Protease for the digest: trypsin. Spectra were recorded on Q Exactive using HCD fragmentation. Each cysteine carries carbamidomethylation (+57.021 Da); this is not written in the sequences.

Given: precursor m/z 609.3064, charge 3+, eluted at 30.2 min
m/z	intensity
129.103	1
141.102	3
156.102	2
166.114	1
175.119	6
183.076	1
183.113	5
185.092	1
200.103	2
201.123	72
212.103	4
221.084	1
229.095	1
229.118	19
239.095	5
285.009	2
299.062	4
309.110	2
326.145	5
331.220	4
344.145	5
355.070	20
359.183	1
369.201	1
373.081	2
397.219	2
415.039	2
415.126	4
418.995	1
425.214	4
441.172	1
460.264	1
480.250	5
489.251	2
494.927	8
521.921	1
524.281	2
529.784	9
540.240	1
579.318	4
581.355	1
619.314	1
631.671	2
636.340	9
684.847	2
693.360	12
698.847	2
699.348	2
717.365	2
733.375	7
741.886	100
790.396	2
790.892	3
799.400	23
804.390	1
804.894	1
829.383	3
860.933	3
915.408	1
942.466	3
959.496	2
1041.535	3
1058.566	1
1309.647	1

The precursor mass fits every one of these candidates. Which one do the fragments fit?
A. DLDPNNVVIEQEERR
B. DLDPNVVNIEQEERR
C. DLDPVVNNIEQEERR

Answer A: DLDPNNVVIEQEERR.

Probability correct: 99%
Identified fragments: 166.114: y2^2; 175.119: y1; 201.123: a2; 212.103: int. PN; 229.095: int. NN; 229.118: b2; 326.145: int. PNN; 331.220: y2; 344.145: b3; 359.183: y5^2; 425.214: int. PNNV; 441.172: int. DPNN; 460.264: y3; 480.250: y7^2; 494.927: y12^3; 524.281: int. PNNVV; 529.784: y8^2; 579.318: y9^2; 636.340: y10^2; 684.847: y11-17^2; 693.360: y11^2; 699.348: y5-18; 717.365: y5; 733.375: y12-17^2; 741.886: y12^2; 790.396: y13-18^2; 790.892: y13-17^2; 799.400: y13^2; 829.383: y6-17; 942.466: y7-17; 959.496: y7; 1041.535: y8-17; 1058.566: y8